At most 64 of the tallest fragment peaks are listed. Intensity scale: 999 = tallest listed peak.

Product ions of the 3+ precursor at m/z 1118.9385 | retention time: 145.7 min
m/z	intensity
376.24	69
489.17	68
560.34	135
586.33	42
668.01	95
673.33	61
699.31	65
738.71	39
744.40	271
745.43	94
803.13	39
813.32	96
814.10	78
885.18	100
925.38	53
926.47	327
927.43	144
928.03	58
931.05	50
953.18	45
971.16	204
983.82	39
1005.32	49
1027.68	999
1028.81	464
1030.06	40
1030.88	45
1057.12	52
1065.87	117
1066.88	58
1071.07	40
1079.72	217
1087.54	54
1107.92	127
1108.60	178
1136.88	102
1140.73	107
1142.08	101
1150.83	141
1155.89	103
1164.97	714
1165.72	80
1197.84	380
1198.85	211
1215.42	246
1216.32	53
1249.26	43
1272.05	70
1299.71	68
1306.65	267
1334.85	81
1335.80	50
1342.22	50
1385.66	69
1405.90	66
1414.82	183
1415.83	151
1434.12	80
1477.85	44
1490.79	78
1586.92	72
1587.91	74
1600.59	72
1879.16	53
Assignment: [TMT6plex]-LN[Deamidated]QLNLPLYDGDYEAAHGLPADAIALK[TMT6plex] [toss-up]; alternatively [TMT6plex]-LNQ[Deamidated]LNLPLYDGDYEAAHGLPADAIALK[TMT6plex] [toss-up]
Same sequence; the site is what is uncertain.
Protein match: NADPH-dependent oxidoreductase (PAPYR_896, A0ABQ8UXJ1) | Protein positions: 40-66 | Organism: Paratrimastix pyriformis | Observed mass: 3353.794 Da
Fragment matches (first sequence):
mz,ion
376.24,y1
489.17,y2
560.34,y3
586.33,b3
668.01,y11^2
673.33,y4
699.31,b4
744.40,y5
745.43,y5 M+1
813.32,b5
885.18,y15^2
926.47,b6
927.43,b6 M+1
931.05,b14-H2O^2
971.16,y17^2
1027.68,y8
1079.72,b17^2
1107.92,b18^2
1136.88,b8
1140.73,y9
1164.97,b19^2
1197.84,y10
1198.85,y10 M+1
1215.42,y21^2
1299.71,b9
1306.65,b22^2
1334.85,y11
1335.80,y11 M+1
1405.90,y12
1414.82,b10
1415.83,b10 M+1
1586.92,b12
1879.16,b14

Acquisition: The sample comes from Paratrimastix pyriformis. Experimental condition: material: cells; tmt channels: differential centrifugation subcellular fractions (LOPIT). Enzyme: trypsin. The measurements used Orbitrap Fusion as the mass spectrometer and CID for fragmentation. Low-resolution MS/MS; allow 0.5 m/z on fragment masses.